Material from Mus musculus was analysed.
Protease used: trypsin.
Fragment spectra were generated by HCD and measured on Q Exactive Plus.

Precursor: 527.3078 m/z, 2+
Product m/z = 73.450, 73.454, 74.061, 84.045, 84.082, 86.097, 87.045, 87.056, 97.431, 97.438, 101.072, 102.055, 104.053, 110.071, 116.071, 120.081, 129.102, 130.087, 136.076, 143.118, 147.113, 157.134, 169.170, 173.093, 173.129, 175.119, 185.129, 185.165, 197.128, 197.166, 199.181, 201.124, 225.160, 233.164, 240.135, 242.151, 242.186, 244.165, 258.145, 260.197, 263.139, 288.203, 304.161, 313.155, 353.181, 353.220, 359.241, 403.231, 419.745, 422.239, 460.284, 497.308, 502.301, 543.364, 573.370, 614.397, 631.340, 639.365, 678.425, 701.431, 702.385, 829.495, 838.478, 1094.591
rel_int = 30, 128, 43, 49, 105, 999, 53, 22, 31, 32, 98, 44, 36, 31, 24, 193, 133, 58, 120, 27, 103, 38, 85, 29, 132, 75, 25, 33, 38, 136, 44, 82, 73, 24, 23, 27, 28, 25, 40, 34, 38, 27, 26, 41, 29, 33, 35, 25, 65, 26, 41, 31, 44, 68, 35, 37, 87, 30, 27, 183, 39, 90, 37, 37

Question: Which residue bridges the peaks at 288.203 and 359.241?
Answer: Between the peaks lies a gap of 71.038, matching alanine (A), for which the residue mass is 71.037.

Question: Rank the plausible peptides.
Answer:
1) (pyro)-QLQQLTALR (0.99)

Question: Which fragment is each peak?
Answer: immonium L/I 86.10, y6 701.43, immonium Q 101.07, y7 829.50, y1 175.12, a1 84.05, immonium T 74.06, y4 460.28, a2 197.13, y5 573.37, y3 359.24, b3 353.18, y2 288.20

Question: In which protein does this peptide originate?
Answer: E1A-binding protein p400 (Ep400, Q8CHI8), residues 1791 to 1799.